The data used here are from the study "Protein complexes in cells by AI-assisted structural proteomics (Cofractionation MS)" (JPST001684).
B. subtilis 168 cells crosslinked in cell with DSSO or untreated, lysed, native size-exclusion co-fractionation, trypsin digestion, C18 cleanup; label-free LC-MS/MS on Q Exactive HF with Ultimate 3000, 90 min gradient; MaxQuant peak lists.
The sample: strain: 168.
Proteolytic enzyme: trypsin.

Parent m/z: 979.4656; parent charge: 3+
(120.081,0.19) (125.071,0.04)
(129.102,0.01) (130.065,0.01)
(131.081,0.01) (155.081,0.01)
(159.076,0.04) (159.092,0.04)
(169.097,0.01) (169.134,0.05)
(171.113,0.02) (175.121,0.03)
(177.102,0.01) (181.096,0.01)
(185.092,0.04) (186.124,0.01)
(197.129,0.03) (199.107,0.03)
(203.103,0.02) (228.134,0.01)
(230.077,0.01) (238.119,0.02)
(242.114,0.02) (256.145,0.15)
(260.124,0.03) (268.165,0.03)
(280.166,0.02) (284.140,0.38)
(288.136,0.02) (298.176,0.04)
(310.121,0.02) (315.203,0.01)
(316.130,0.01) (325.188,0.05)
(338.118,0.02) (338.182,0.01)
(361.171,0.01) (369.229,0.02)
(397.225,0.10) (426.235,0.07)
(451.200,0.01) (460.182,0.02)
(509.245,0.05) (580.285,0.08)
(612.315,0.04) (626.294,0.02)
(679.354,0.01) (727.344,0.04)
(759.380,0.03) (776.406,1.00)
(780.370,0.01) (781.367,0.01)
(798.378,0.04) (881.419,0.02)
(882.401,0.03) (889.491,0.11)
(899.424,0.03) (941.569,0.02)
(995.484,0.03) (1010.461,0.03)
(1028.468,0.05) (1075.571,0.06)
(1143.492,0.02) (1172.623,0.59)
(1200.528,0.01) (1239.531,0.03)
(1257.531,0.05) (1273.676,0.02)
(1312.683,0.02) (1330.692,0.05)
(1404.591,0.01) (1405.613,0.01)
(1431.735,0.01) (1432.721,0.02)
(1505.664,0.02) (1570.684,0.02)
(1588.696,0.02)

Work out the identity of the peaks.
* 175.121 = y1
* 338.182 = y2
* 509.245 = y4
* 580.285 = y5
* 679.354 = y6
* 776.406 = y7
* 889.491 = y8
* 1075.571 = y9
* 1172.623 = y10
* 1273.676 = y11
* 1330.692 = y12
* 1431.735 = y13
* 199.107 = b2
* 298.176 = b3
* 426.235 = b4
* 612.315 = b5
* 727.344 = b6
* 798.378 = b7
* 899.424 = b8
* 1028.468 = b9
* 1143.492 = b10
* 1200.528 = b11
* 1257.531 = b12
* 1404.591 = b13
* 1505.664 = b14
* 759.380 = y7-NH3
* 1312.683 = y12-H2O
* 181.096 = b2-H2O
* 280.166 = b3-H2O
* 780.370 = b7-H2O
* 881.419 = b8-H2O
* 882.401 = b8-NH3
* 1010.461 = b9-H2O
* 1239.531 = b12-H2O
* 1588.696 = b15-H2O
* 171.113 = a2
* 131.081 = internal TG-CO
* 159.076 = internal TG
* 169.134 = internal PV-CO
* 185.092 = internal TT-H2O
* 197.129 = internal PV
* 203.103 = internal TT
* 228.134 = internal VQ
* 230.077 = internal N[Deamidated]GG
* 242.114 = internal TTG-H2O
* 256.145 = internal PW-CO
* 260.124 = internal TTG
* 268.165 = internal PVA
* 284.140 = internal PW
* 325.188 = internal PVQ
* 361.171 = internal TTGT
* 397.225 = internal PWI
* 626.294 = internal PVQWD
* 120.081 = immonium F
* 159.092 = immonium W

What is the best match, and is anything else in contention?
TPVQWDATEN[Deamidated]GGFTTGTPWIPVAGNYR (0.98)

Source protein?
Trehalose-6-phosphate hydrolase (treA, P39795), residues 419 to 445.

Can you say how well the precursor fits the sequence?
With a calculated m/z of 979.4665, the error comes to -0.9 ppm.

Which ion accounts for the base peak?
Assignment for m/z 776.406: y7, i.e. the last 7 residues (PVAGNYR), charge 1+.

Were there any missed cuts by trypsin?
No site was missed.